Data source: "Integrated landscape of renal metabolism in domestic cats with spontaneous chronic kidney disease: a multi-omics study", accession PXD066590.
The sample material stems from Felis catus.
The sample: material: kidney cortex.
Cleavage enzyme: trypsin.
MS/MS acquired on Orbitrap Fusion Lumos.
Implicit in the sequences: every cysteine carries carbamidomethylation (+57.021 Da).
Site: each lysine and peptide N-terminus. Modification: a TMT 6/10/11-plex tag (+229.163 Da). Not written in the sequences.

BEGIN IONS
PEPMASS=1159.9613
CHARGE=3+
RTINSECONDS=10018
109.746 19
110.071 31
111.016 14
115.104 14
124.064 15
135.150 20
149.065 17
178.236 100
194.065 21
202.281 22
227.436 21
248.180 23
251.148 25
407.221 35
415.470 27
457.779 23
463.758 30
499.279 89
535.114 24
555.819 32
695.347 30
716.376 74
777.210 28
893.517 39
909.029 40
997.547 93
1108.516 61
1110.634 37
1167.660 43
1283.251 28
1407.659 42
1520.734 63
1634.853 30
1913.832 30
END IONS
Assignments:
y10	1108.52
y13 +AID	1407.66
y14 +L	1520.73
b6	716.38
b9 +PLA	997.55
b10 +I	1110.63
b11 +G	1167.66
Imm-H	110.07
Suggested sequence: DLGGSGPLAIGLSVALGHLLAIDYTGCGINPAR (weak)
Neutral mass: 3476.862 Da